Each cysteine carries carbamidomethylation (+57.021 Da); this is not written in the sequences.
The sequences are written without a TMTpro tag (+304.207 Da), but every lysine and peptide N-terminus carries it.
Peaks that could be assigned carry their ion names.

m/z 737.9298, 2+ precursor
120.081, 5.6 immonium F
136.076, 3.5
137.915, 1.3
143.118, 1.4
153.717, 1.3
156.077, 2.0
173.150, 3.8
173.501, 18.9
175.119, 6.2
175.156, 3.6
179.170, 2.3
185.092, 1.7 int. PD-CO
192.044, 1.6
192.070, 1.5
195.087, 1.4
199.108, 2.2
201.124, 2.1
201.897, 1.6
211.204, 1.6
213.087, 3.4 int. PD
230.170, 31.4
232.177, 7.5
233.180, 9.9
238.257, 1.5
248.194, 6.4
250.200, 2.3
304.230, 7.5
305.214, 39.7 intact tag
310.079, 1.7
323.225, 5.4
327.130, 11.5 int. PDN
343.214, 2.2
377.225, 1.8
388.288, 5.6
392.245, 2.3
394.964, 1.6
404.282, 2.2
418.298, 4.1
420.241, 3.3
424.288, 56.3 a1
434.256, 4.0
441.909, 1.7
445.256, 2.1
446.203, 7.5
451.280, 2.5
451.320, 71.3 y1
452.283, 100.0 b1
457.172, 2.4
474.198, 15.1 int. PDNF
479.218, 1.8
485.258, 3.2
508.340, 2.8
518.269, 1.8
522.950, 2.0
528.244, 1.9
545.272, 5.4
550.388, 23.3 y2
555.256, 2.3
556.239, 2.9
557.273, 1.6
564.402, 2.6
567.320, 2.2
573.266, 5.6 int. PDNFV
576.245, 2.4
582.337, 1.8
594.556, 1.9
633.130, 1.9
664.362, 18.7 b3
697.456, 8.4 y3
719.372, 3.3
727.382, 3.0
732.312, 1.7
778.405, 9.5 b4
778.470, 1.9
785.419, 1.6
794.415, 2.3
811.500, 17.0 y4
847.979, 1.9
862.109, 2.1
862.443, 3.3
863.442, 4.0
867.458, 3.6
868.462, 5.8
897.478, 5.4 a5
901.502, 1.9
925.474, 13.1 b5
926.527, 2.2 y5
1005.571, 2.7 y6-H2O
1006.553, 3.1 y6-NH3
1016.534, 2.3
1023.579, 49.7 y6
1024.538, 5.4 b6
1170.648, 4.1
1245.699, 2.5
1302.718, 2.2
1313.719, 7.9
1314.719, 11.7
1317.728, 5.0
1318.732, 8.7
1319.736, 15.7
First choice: FPDNFVK, 99%
Modifications: only the fixed ones
Chemical formula: C58[13C]14H109N11[15N]4O17
Intensity explained: 60%
Neutral mass: 1473.845 Da
Stretches of unproven order: none

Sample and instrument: The biological material was derived from Rattus norvegicus. Experimental condition: material: whole brain. The protease used was trypsin. Setup: Orbitrap Fusion, HCD.